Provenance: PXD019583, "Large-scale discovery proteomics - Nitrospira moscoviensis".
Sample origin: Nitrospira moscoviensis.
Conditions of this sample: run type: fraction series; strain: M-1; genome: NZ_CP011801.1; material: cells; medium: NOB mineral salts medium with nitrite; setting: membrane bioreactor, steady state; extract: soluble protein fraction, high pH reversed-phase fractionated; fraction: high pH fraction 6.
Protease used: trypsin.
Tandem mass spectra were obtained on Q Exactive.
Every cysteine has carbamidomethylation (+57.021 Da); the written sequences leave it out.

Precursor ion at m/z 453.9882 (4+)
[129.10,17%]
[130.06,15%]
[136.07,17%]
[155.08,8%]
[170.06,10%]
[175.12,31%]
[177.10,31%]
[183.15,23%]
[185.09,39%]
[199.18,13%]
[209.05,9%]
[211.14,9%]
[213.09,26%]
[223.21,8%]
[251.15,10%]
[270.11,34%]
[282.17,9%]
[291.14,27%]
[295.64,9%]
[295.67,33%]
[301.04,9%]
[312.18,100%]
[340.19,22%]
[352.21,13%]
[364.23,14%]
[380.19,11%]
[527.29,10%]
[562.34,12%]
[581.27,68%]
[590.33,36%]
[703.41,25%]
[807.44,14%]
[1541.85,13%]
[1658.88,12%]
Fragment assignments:
int PG: 155.08
y(1): 175.12
int PI-CO: 183.15
a(2): 185.09
int PI: 211.14
b(2): 213.09
int LH: 251.15
b(3): 270.11
y(5)++: 291.14
y(2): 312.18
int PIE: 340.19
int LHL: 364.23
int ELH: 380.19
y(5): 581.27
int PIELH: 590.33
int PIELHL: 703.41
y(7): 807.44
Match: DPGFPIELHLIPGDHR (90%)
PTMs: none
Intensity explained: 68%
Bonds covered: 6 of 15
Protein match: Serine aminopeptidase S33 domain-containing protein (NITMOv2_4849, A0A0K2GKR5)
Organism: Nitrospira moscoviensis
Neutral mass: 1811.924 Da
Order not fixed by the main ion series: D1-P2, F4-H9, P12-D14